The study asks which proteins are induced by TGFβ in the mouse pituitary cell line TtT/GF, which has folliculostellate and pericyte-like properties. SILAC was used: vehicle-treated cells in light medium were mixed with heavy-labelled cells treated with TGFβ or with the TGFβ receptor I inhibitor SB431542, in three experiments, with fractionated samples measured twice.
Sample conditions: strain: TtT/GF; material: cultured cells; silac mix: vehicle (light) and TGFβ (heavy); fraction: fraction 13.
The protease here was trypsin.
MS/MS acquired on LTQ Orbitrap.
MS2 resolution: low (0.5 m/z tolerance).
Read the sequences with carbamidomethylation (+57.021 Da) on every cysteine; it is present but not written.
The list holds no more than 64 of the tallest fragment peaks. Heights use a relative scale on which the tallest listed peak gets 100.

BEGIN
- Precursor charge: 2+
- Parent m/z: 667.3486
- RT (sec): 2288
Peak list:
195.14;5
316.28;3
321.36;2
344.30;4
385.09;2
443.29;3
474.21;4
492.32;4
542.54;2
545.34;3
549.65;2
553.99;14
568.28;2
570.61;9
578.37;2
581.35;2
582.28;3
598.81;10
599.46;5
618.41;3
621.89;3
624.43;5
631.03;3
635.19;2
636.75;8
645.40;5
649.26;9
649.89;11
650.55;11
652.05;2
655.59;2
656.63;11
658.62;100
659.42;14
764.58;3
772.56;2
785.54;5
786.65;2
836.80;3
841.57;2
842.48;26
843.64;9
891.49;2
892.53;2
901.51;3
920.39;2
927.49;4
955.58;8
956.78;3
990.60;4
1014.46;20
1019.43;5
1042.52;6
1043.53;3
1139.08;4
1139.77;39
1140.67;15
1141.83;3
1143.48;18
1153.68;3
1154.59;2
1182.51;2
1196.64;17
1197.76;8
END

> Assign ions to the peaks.
344.30 y2 +YR[+6.0201] | 443.29 y3 +V | 656.63 y5 +NV | 785.54 y6 +E | 842.48 y7 +G | 955.58 y8 +L | 1042.52 y9 +S | 1139.77 y10 +P | 570.61 y10 2+ | 1196.64 y11 +G | 598.81 y11 2+ | 195.14 b2 +HG | 492.32 b5 +PSL | 891.49 b9 | 990.60 b10 +V | 1153.68 b11 +Y | 474.21 b5-H2O | 658.62 precursor-H2O 2+ | 786.65 y6 13C | 843.64 y7 13C | 1043.53 y9 13C | 1140.67 y10 13C | 1154.59 b11 13C | 1197.76 y11 13C

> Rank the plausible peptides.
HGPSLGENVVYR[+6.0201]
Estimated probability: 99%

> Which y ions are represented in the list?
y2, y3, y5, y6, y7, y8, y9, y10 and y11.

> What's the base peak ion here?
The peak at m/z 658.62 belongs to precursor-H2O 2+, i.e. the whole peptide after loss of water.

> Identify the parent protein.
Serine/threonine-protein kinase LATS1 (Lats1, Q8BYR2), residues 190 to 201.

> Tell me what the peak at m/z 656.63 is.
At m/z 656.63 the ion is y5, which denotes the last 5 residues (NVVYR), charge 1+.